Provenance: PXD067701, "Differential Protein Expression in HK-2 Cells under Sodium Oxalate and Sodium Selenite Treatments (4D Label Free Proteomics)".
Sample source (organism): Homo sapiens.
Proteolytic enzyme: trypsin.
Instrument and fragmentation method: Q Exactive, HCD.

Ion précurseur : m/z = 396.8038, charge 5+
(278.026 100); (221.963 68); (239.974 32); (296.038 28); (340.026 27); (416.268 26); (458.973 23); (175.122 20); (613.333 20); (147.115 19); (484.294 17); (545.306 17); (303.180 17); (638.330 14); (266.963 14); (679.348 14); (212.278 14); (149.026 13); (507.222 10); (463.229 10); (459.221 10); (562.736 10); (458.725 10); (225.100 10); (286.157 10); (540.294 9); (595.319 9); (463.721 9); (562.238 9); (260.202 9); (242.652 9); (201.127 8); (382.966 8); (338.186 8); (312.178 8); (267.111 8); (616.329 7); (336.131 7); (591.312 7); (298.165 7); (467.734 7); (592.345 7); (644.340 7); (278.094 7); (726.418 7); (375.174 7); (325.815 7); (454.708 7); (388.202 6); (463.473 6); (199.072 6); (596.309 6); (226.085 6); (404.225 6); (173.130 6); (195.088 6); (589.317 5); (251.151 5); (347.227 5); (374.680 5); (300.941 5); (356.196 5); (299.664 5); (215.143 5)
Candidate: LQDKQEHC(cam)SQLESHLK, 90%
Modifications: carbamidomethylation on C8 | Molecular formula: C82H134N26O29S | Monoisotopic mass: 1978.9531 Da | Error: +14.9 ppm | Explained intensity: 12% | Source protein: Early endosome antigen 1 (EEA1, Q15075) | Residues: 697-712 | Observed mass: 1978.983 Da | Order not shown by the fragments: L1-Q5, E6-Q10, L11-E12, S13-H14
Fragment annotation: 147.12 y1 | 242.65 y4^2 | 260.20 y2 | 298.17 b5-H2O^2 | 484.29 y4 | 595.32 b5-H2O | 596.31 b5-NH3 | 613.33 b5 | 726.42 y6